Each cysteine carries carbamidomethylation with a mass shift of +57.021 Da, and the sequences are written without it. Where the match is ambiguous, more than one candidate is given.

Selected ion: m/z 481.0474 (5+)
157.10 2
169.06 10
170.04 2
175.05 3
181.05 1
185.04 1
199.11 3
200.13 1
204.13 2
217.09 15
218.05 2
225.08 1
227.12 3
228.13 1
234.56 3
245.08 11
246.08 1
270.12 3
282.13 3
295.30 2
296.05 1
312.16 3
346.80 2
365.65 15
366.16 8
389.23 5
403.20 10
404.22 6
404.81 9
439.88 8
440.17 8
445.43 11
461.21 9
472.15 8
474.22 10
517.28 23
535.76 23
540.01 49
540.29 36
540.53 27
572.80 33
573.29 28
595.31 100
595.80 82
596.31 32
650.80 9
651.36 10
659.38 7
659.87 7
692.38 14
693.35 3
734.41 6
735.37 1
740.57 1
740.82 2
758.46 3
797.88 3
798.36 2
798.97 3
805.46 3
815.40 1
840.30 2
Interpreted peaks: y9++ at 517.28, y11++ +GV at 595.31, y12++ +Q at 659.38, y12+++ at 440.17, y15++ +GGY at 797.88, b2 +IM at 245.08, b5++ +LHQ at 312.16, b9++ at 461.21, b2-H2O at 227.12, a2 at 217.09, y6-H2O or a6 at 692.38
First choice: IMLHQPSGGYQGVAHDIEIHAK
Chance of being right: 0.90
Other possibilities: n/a
Formula: C106H165N31O31S | Monoisotopic mass: 2400.2008 Da | Intensity explained: 28% | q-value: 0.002 | From protein: ATP-dependent Clp protease proteolytic subunit (clpP, A0A1E7YVN8) | Precursor neutral mass: 2400.201 Da

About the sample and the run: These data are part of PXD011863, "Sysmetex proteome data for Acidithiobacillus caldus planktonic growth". Organism of origin: Acidithiobacillus caldus. Conditions of this sample: material: planktonic cells. The proteins were cleaved with trypsin. Run on LTQ Orbitrap Elite. Expect fragment mass errors of up to 0.5 m/z.